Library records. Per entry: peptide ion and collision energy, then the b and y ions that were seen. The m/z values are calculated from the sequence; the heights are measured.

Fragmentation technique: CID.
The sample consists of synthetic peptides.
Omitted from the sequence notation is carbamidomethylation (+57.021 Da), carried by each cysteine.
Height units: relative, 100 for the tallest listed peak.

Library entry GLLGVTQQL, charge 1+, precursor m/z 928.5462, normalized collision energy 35
  260.160 | 1 <y(2)+>
  341.218 | 3 <b(4)+>
  388.219 | 8 <y(3)+>
  440.287 | 19 <b(5)+>
  489.267 | 33 <y(4)+>
  541.334 | 15 <b(6)+>
  588.335 | 5 <y(5)+>
  645.357 | 22 <y(6)+>
  669.393 | 44 <b(7)+>
  758.441 | 51 <y(7)+>
  797.452 | 100 <b(8)+>

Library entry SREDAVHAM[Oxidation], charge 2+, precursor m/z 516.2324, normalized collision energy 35
  166.053 | 25 <y(1)+>
  237.090 | 22 <y(2)+>
  244.140 | 1 <b(2)+>
  373.183 | 2 <b(3)+>
  374.149 | 25 <y(3)+>
  394.666 | 3 <y(7)++>
  398.191 | 73 <b(7)++>
  433.709 | 100 <b(8)++>
  473.218 | 5 <y(4)+>
  488.210 | 21 <b(4)+>
  544.255 | 12 <y(5)+>
  559.247 | 8 <b(5)+>
  658.315 | 51 <b(6)+>
  659.282 | 18 <y(6)+>
  788.324 | 5 <y(7)+>
  795.374 | 44 <b(7)+>
  866.411 | 16 <b(8)+>

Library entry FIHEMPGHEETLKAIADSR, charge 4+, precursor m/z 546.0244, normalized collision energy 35
  175.119 | 3 <y(1)+>
  261.160 | 5 <b(2)+>
  262.151 | 61 <y(2)+>
  281.153 | 3 <y(5)++>
  377.178 | 5 <y(3)+>
  380.719 | 5 <y(7)++>
  398.219 | 11 <b(3)+>
  411.554 | 1 <y(11)+++>
  448.215 | 25 <y(4)+>
  457.241 | 5 <y(12)+++>
  474.555 | 4 <b(12)+++>
  475.221 | 10 <b(8)++>
  487.785 | 5 <y(9)++>
  508.599 | 19 <y(14)+++>
  517.254 | 4 <b(13)+++>
  527.261 | 9 <b(4)+>
  539.742 | 8 <b(9)++>
  540.933 | 1 <b(14)+++>
  552.306 | 4 <y(10)++>
  561.299 | 9 <y(5)+>
  578.628 | 4 <b(15)+++>
  595.293 | 14 <y(16)+++>
  602.307 | 4 <b(16)+++>
  604.264 | 5 <b(10)++>
  616.828 | 14 <y(11)++>
  632.336 | 16 <y(6)+>
  640.979 | 100 <y(17)+++>
  654.788 | 9 <b(11)++>
  658.302 | 5 <b(5)+>
  678.674 | 3 <y(18)+++>
  685.357 | 4 <y(12)++>
  711.330 | 9 <b(12)++>
  713.868 | 4 <y(13)++>
  760.431 | 3 <y(7)+>
  762.394 | 11 <y(14)++>
  775.377 | 9 <b(13)++>
  810.896 | 3 <b(14)++>
  812.376 | 3 <b(7)+>
  827.914 | 5 <y(15)++>
  892.436 | 3 <y(16)++>

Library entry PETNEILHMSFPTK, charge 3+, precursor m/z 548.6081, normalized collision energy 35
  227.103 | 12 <b(2)+>
  248.160 | 1 <y(2)+>
  328.150 | 3 <b(3)+>
  345.213 | 10 <y(3)+>
  424.210 | 26 <y(7)++>
  442.193 | 3 <b(4)+>
  467.735 | 25 <b(8)++>
  480.752 | 10 <y(8)++>
  492.282 | 10 <y(4)+>
  533.255 | 23 <b(9)++>
  537.294 | 25 <y(9)++>
  571.236 | 10 <b(5)+>
  576.771 | 4 <b(10)++>
  579.314 | 15 <y(5)+>
  601.816 | 4 <y(10)++>
  650.306 | 3 <b(11)++>
  658.837 | 10 <y(11)++>
  684.320 | 11 <b(6)+>
  698.832 | 2 <b(12)++>
  709.361 | 100 <y(12)++>
  710.354 | 43 <y(6)+>
  749.356 | 8 <b(13)++>
  773.882 | 21 <y(13)++>
  797.404 | 5 <b(7)+>
  847.413 | 14 <y(7)+>
  934.463 | 1 <b(8)+>
  960.497 | 5 <y(8)+>
  1073.581 | 3 <y(9)+>
  1299.604 | 1 <b(11)+>

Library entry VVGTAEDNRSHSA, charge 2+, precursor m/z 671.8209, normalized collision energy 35
  199.144 | 1 <b(2)+>
  256.166 | 3 <b(3)+>
  314.146 | 3 <y(3)+>
  357.213 | 3 <b(4)+>
  401.178 | 7 <y(4)+>
  428.250 | 2 <b(5)+>
  458.199 | 3 <y(8)++>
  493.718 | 5 <y(9)++>
  515.252 | 3 <b(10)++>
  544.242 | 12 <y(10)++>
  557.279 | 11 <y(5)+>
  572.753 | 100 <y(11)++>
  583.781 | 42 <b(11)++>
  622.287 | 25 <y(12)++>
  627.297 | 71 <b(12)++>
  671.322 | 1 <y(6)+>
  786.349 | 13 <y(7)+>
  915.391 | 21 <y(8)+>
  942.464 | 11 <b(9)+>
  986.429 | 22 <y(9)+>
  1029.496 | 9 <b(10)+>
  1087.476 | 2 <y(10)+>
  1144.498 | 22 <y(11)+>
  1166.555 | 4 <b(11)+>

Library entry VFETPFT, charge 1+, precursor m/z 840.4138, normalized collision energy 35
  247.144 | 2 <b(2)+>
  267.134 | 3 <y(2)+>
  364.187 | 100 <y(3)+>
  376.187 | 2 <b(3)+>
  465.234 | 23 <y(4)+>
  477.234 | 25 <b(4)+>
  574.287 | 8 <b(5)+>
  594.277 | 7 <y(5)+>
  721.356 | 37 <b(6)+>
  741.345 | 2 <y(6)+>

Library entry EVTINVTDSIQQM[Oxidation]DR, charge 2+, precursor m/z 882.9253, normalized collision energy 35
  290.146 | 2 <y(2)+>
  330.166 | 3 <b(3)+>
  437.181 | 11 <y(3)+>
  443.250 | 3 <b(4)+>
  557.293 | 4 <b(5)+>
  565.240 | 30 <y(4)+>
  656.361 | 13 <b(6)+>
  661.804 | 8 <y(11)++>
  693.298 | 55 <y(5)+>
  718.346 | 9 <y(12)++>
  757.409 | 4 <b(7)+>
  768.870 | 31 <y(13)++>
  806.383 | 13 <y(6)+>
  818.404 | 2 <y(14)++>
  872.436 | 7 <b(8)+>
  893.415 | 25 <y(7)+>
  959.468 | 3 <b(9)+>
  1008.441 | 36 <y(8)+>
  1072.552 | 7 <b(10)+>
  1109.489 | 100 <y(9)+>
  1200.611 | 9 <b(11)+>
  1208.558 | 22 <y(10)+>
  1322.600 | 51 <y(11)+>
  1328.669 | 4 <b(12)+>
  1435.685 | 3 <y(12)+>
  1475.705 | 2 <b(13)+>
  1536.732 | 2 <y(13)+>
  1590.732 | 3 <b(14)+>

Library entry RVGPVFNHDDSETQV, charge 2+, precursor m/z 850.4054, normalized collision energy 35
  347.193 | 2 <y(3)+>
  509.319 | 8 <b(5)+>
  511.762 | 2 <b(9)++>
  563.267 | 2 <y(5)+>
  569.275 | 5 <b(10)++>
  612.791 | 5 <b(11)++>
  656.388 | 10 <b(6)+>
  677.313 | 26 <b(12)++>
  678.294 | 8 <y(6)+>
  727.837 | 22 <b(13)++>
  770.431 | 15 <b(7)+>
  791.866 | 100 <b(14)++>
  793.321 | 35 <y(7)+>
  907.490 | 10 <b(8)+>
  930.380 | 6 <y(8)+>
  1022.517 | 12 <b(9)+>
  1044.423 | 6 <y(9)+>
  1137.544 | 16 <b(10)+>
  1191.491 | 5 <y(10)+>
  1224.576 | 3 <b(11)+>
  1353.618 | 13 <b(12)+>
  1387.612 | 1 <y(12)+>
  1444.634 | 3 <y(13)+>
  1454.666 | 5 <b(13)+>

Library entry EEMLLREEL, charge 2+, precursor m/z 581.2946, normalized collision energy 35
  259.092 | 9 <b(2)+>
  261.145 | 4 <y(2)+>
  386.732 | 10 <y(6)++>
  390.187 | 13 <y(3)+>
  451.226 | 2 <b(7)++>
  452.252 | 13 <y(7)++>
  503.217 | 14 <b(4)+>
  515.747 | 55 <b(8)++>
  516.773 | 14 <y(8)++>
  546.288 | 100 <y(4)+>
  616.301 | 10 <b(5)+>
  659.372 | 74 <y(5)+>
  772.456 | 34 <y(6)+>
  901.445 | 11 <b(7)+>
  903.497 | 15 <y(7)+>
  1030.487 | 10 <b(8)+>

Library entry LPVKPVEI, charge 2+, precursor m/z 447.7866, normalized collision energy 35
  132.102 | 3 <y(1)+>
  211.144 | 7 <b(2)+>
  261.145 | 2 <y(2)+>
  310.213 | 3 <b(3)+>
  342.718 | 1 <y(6)++>
  382.239 | 24 <b(7)++>
  391.245 | 100 <y(7)++>
  438.307 | 22 <b(4)+>
  457.266 | 2 <y(4)+>
  585.361 | 7 <y(5)+>
  634.429 | 11 <b(6)+>
  684.429 | 21 <y(6)+>
  763.471 | 27 <b(7)+>
  781.482 | 9 <y(7)+>

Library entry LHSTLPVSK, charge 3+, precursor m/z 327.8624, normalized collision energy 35
  215.637 | 100 <y(4)++>
  220.119 | 1 <b(4)++>
  234.145 | 3 <y(2)+>
  276.661 | 32 <b(5)++>
  333.213 | 5 <y(3)+>
  374.721 | 3 <b(7)++>
  418.237 | 1 <b(8)++>
  430.266 | 80 <y(4)+>
  434.748 | 9 <y(8)++>
  439.230 | 12 <b(4)+>
  552.314 | 49 <b(5)+>

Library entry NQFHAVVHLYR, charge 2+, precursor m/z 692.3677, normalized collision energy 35
  243.109 | 16 <b(2)+>
  299.640 | 2 <b(5)++>
  338.182 | 16 <y(2)+>
  344.200 | 3 <y(5)++>
  390.177 | 29 <b(3)+>
  393.735 | 3 <y(6)++>
  398.709 | 2 <b(7)++>
  429.253 | 4 <y(7)++>
  451.266 | 18 <y(3)+>
  467.238 | 3 <b(8)++>
  497.783 | 30 <y(8)++>
  523.780 | 3 <b(9)++>
  527.236 | 32 <b(4)+>
  571.317 | 68 <y(9)++>
  588.325 | 62 <y(4)+>
  598.273 | 44 <b(5)+>
  605.312 | 9 <b(10)++>
  635.346 | 26 <y(10)++>
  687.394 | 35 <y(5)+>
  697.342 | 8 <b(6)+>
  786.462 | 67 <y(6)+>
  796.410 | 35 <b(7)+>
  857.499 | 100 <y(7)+>
  933.469 | 11 <b(8)+>
  994.558 | 98 <y(8)+>
  1046.553 | 16 <b(9)+>
  1141.626 | 52 <y(9)+>
  1209.616 | 21 <b(10)+>